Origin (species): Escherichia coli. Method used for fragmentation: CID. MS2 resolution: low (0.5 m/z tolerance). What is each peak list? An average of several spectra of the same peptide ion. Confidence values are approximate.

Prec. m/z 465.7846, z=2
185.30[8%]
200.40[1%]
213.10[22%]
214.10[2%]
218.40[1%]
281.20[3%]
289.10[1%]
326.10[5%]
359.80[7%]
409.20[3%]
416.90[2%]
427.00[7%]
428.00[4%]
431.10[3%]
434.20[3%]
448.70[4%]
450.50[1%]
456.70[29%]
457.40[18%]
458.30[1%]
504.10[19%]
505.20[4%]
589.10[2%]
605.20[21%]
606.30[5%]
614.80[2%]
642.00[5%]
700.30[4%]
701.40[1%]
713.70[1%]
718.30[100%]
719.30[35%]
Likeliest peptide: IVLTGSAAAK - 99%
Mods: none
Intensity explained: 78%
Bonds covered: 4 of 9
From protein: Co-chaperonin GroES (groES, P0A6F9)
Organism: Escherichia coli
Order taken from the database: I1-V2, G5-A7, A8-K10
Annotation:
b2	213.10
y3	289.10
b3	326.10
b4	427.00
prec-H2O^2+	456.70
y6	504.10
y6 13C	505.20
y7	605.20
y7 13C	606.30
y8-H2O	700.30
y8-H2O 13C	701.40
y8	718.30
y8 13C	719.30